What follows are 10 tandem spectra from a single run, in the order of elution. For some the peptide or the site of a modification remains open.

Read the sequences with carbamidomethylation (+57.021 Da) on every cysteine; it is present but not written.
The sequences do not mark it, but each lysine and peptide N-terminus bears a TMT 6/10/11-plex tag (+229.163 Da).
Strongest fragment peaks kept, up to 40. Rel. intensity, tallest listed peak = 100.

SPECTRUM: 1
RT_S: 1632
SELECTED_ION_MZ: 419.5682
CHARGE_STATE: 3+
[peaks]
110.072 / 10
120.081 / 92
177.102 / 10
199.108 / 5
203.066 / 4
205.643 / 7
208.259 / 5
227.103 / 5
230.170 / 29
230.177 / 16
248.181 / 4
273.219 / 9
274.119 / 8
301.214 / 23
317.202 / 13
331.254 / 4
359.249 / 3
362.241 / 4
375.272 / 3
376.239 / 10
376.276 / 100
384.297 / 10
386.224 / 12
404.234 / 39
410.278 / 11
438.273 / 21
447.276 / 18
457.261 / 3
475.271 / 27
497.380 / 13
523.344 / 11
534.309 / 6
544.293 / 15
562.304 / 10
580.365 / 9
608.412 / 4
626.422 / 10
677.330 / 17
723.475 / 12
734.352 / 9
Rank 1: SSASDGFK
Conf.: 99%
Modifications: only the fixed ones
Precursor error: +1.1 ppm
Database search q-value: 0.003
Termini: one end was not made by the enzyme
Order not fixed by the main ion series: none
Identified fragments: {"y1": 376.28, "y2": 523.34, "y3": 580.37, "b1": 317.20, "b2": 404.23, "b3": 475.27, "b4": 562.30, "b5": 677.33, "b6": 734.35, "y1-NH3": 359.25, "b2-H2O": 386.22, "b3-H2O": 457.26, "b4-H2O": 544.29, "a2": 376.24, "a3": 447.28, "a4": 534.31, "int(SD)": 203.07, "immonium F": 120.08, "tag ion": 230.17}

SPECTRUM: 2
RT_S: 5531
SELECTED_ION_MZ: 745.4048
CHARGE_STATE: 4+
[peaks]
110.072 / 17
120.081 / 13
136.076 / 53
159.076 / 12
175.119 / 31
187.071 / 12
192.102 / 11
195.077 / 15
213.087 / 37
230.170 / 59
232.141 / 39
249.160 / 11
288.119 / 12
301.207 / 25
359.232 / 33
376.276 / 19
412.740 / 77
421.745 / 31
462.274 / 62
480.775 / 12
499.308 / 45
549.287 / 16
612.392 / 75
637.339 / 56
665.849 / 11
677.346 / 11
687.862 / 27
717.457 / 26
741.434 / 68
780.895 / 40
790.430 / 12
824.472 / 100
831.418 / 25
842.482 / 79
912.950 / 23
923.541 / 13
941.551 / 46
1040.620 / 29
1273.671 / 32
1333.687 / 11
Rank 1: APTIETVVLYTGETPSEQDQGKR as its M+1 isotope
Conf.: 99%
Modifications: only the fixed ones
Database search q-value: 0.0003
Order not fixed by the main ion series: P2-T3, G12-E13, P15-E17, Q18-D19, Q20-K22
Identified fragments: {"y1": 175.12, "y4": 717.46, "y4(2+)": 359.23, "y6(2+)": 480.78, "y9": 1273.67, "y9(2+)": 637.34, "y10(2+)": 687.86, "y12(2+)": 780.90, "y13(2+)": 831.42, "y14(2+)": 912.95, "b1": 301.21, "b3": 499.31, "b4": 612.39, "b5": 741.43, "b6": 842.48, "b7": 941.55, "b8": 1040.62, "b6-H2O": 824.47, "b7-H2O": 923.54, "int(TG)": 159.08, "int(GE)": 187.07, "int(TGE)": 288.12, "immonium Y": 136.08, "tag ion": 230.17}

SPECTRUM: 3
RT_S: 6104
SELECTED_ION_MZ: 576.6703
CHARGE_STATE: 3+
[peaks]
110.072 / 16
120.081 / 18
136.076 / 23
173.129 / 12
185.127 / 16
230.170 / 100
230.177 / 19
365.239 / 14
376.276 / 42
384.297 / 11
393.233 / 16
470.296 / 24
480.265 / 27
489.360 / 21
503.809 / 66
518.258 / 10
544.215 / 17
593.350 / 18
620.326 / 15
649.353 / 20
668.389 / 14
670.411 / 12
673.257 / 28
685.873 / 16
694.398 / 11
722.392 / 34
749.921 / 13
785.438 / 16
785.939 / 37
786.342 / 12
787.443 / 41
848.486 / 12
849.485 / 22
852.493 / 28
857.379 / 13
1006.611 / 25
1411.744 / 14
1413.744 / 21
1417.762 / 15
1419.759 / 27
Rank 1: YSLEPVAVELK and a sodium ion in place of a proton (+21.982 Da), position not fixed by the fragments
Conf.: 90%
Identified fragments: {"y1": 376.28, "y2": 489.36, "y7": 1006.61, "y7(2+)": 503.81, "y10(2+)": 668.39, "b1": 393.23, "b2": 480.27, "b3": 593.35, "b4": 722.39, "a1": 365.24, "a4": 694.40, "int(PVAVE[+21.9819])": 518.26, "immonium Y": 136.08, "tag ion": 230.17}

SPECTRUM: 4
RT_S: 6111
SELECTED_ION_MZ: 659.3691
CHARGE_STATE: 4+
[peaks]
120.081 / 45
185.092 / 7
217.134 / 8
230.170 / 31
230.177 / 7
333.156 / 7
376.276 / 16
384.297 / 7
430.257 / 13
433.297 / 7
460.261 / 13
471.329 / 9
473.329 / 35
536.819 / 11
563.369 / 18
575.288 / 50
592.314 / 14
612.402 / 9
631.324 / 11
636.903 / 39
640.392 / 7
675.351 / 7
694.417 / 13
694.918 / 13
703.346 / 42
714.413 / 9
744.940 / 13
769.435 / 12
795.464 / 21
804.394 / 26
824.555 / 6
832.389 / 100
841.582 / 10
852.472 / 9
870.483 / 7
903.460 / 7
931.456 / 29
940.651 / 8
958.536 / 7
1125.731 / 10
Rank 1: TEDQEVITTDFGQVVLRPK as its M+1 isotope
Conf.: 99%
Modifications: only the fixed ones
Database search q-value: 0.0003
Order not fixed by the main ion series: T1-E2, G12-Q13, V15-R17
Identified fragments: {"y1": 376.28, "y2": 473.33, "y5": 841.58, "y6": 940.65, "y8": 1125.73, "y8(2+)": 563.37, "y9(2+)": 636.90, "y10(2+)": 694.42, "y11(2+)": 744.94, "y12(2+)": 795.46, "b2": 460.26, "b3": 575.29, "b4": 703.35, "b5": 832.39, "b6": 931.46, "y3-NH3": 612.40, "y5-NH3": 824.56, "a4": 675.35, "a5": 804.39, "a6": 903.46, "int(FGQ)": 333.16, "immonium F": 120.08, "tag ion": 230.17, "y10(2+)+i": 694.92}

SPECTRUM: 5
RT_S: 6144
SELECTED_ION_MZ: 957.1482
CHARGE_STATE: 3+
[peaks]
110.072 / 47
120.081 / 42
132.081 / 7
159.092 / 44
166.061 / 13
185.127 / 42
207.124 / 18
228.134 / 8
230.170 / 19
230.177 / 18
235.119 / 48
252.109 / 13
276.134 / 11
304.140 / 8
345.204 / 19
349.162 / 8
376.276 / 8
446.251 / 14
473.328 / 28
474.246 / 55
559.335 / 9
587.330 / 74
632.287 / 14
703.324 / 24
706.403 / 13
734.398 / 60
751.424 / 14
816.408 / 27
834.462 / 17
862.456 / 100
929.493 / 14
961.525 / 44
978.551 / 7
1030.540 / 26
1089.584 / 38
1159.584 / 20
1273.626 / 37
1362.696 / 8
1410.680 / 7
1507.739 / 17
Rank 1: DEIFQVHWSPHNETILASSGTDR as its M+1 isotope
Conf.: 50%
Other possibilities: something else (prob. 50%)
Identified fragments: {"b1": 345.20, "b2": 474.25, "b3": 587.33, "b4": 734.40, "b5": 862.46, "b6": 961.53, "a2": 446.25, "a3": 559.34, "a4": 706.40, "a5": 834.46, "int(PH-CO)": 207.12, "int(QV)": 228.13, "int(PH)": 235.12, "int(FQ)": 276.13, "immonium H": 110.07, "immonium F": 120.08, "immonium W": 159.09, "tag ion": 230.17}

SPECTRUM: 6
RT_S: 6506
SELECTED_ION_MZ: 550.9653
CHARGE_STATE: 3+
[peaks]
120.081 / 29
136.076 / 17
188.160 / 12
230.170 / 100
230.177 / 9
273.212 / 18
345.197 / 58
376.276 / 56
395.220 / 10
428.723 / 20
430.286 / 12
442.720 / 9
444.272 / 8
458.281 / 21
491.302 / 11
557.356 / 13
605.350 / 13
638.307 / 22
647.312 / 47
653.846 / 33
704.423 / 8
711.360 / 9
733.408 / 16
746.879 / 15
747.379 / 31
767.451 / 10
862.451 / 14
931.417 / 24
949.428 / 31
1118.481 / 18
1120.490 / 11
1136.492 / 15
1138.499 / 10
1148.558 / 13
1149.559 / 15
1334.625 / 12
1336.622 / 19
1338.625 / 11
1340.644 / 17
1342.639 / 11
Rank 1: DIFQEIYDK and a sodium ion in place of a proton (+21.982 Da), position not fixed by the fragments
Conf.: 90%
Identified fragments: {"y1": 376.28, "y2": 491.30, "y4": 767.45, "y8(2+)": 653.85, "b1": 345.20, "b2": 458.28, "b3": 605.35, "b4": 733.41, "a2": 430.29, "immonium F": 120.08, "immonium Y": 136.08, "tag ion": 230.17}

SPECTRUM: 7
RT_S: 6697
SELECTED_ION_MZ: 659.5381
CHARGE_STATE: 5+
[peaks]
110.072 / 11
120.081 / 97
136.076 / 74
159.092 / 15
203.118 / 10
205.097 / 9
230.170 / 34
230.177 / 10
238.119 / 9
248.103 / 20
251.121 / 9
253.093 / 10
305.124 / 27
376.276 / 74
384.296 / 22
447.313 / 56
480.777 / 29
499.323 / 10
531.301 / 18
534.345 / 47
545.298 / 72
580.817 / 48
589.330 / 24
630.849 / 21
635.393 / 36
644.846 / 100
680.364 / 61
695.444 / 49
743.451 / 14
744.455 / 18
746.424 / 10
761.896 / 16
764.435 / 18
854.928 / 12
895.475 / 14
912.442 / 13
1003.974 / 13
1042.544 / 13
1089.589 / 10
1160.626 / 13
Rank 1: RAVEFQEAQAYADDNSLLFMETSAK as its M+1 isotope
Conf.: 98%
Modifications: only the fixed ones
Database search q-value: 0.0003
Order not fixed by the main ion series: R1-Q6, A12-D13, N15-L18
Identified fragments: {"y1": 376.28, "y2": 447.31, "y3": 534.35, "y4": 635.39, "y5": 764.44, "y6": 895.48, "y7": 1042.54, "b6(2+)": 480.78, "b7": 1089.59, "b7(2+)": 545.30, "b8": 1160.63, "b8(2+)": 580.82, "b9(2+)": 644.85, "b10(2+)": 680.36, "b11(2+)": 761.90, "b13(2+)": 854.93, "b14(2+)": 912.44, "y5-H2O": 746.42, "b16-H2O(2+)": 1003.97, "immonium F": 120.08, "immonium Y": 136.08, "tag ion": 230.17}

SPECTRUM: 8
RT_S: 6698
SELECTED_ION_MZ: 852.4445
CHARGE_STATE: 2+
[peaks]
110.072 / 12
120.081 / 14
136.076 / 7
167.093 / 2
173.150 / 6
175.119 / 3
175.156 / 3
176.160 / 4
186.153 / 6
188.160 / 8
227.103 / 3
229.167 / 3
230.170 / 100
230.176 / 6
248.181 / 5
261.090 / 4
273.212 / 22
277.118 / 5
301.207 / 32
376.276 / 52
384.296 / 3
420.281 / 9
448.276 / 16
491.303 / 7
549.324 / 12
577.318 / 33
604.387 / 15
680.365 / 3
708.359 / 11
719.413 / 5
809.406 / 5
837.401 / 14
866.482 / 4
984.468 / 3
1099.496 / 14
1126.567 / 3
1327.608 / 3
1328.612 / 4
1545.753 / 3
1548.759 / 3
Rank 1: AFEMEFDLDK as its M+1 isotope
Conf.: 99%
Modifications: only the fixed ones
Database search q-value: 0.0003
Order not fixed by the main ion series: none
Identified fragments: {"y1": 376.28, "y2": 491.30, "y3": 604.39, "y4": 719.41, "y5": 866.48, "y7": 1126.57, "b1": 301.21, "b2": 448.28, "b3": 577.32, "b4": 708.36, "b5": 837.40, "b6": 984.47, "b7": 1099.50, "b9": 1327.61, "a1": 273.21, "a2": 420.28, "a3": 549.32, "a4": 680.37, "a5": 809.41, "int(EM)": 261.09, "int(FE)": 277.12, "immonium F": 120.08, "tag ion": 230.17, "b9+i": 1328.61}

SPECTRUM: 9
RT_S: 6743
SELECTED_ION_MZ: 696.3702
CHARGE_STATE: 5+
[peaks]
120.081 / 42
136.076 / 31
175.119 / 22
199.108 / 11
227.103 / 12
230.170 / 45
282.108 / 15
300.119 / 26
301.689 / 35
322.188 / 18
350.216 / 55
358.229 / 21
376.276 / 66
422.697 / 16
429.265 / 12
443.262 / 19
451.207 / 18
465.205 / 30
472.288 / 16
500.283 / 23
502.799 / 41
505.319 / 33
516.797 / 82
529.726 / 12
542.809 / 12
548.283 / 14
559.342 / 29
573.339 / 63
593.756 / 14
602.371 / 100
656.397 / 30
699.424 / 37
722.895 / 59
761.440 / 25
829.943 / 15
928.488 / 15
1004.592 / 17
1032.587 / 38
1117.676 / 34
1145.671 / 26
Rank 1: GRPITMFIPSDVDNYDDIRTELPPEK as its M+1 isotope
Conf.: 90%
Modifications: only the fixed ones
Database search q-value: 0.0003
Order not fixed by the main ion series: G1-M6, P9-D11, V12-D13, N14-D17, I18-L22
Identified fragments: {"y1": 376.28, "y2": 505.32, "y3": 602.37, "y3(2+)": 301.69, "y4": 699.42, "y4(2+)": 350.22, "y9(2+)": 656.40, "b6(2+)": 443.26, "b7": 1032.59, "b7(2+)": 516.80, "b8": 1145.67, "b8(2+)": 573.34, "b11(2+)": 722.90, "b13(2+)": 829.94, "a7": 1004.59, "a8": 1117.68, "int(PE-CO)": 199.11, "int(PE)": 227.10, "int(PSD-H2O)": 282.11, "int(PSD)": 300.12, "int(IRTE)": 500.28, "immonium F": 120.08, "immonium Y": 136.08, "tag ion": 230.17}

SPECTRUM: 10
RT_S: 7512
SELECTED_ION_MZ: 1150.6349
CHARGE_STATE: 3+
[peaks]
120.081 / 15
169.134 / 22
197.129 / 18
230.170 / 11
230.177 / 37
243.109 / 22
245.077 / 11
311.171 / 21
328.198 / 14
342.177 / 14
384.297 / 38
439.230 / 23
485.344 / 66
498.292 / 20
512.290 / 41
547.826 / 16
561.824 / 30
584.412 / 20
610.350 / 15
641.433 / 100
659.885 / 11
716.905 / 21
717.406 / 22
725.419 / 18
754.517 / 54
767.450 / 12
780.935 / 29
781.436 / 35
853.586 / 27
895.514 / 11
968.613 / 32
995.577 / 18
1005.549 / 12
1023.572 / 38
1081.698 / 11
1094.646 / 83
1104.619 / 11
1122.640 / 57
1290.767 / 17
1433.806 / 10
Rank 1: PGGGSILVTQNNKAEYVQLVTELRM[+15.9949]TR as its M+1 isotope
Conf.: 20%
Other possibilities: ELMQTPNFRITVVQEVDTVEICGALK as its M+1 isotope (prob. 20%); something else (prob. 60%)
Identified fragments (top candidate): {"b4": 498.29, "b10-NH3": 1122.64, "tag ion": 230.17}

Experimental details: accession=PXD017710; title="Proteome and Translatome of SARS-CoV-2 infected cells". Sample source (organism): Homo sapiens. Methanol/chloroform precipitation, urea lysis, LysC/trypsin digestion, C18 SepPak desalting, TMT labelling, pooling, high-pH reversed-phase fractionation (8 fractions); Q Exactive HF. Conditions of this sample: run type: fraction series; material: cells; fraction: 4. Protease used: trypsin. Note that the data were acquired on Q Exactive HF with HCD fragmentation.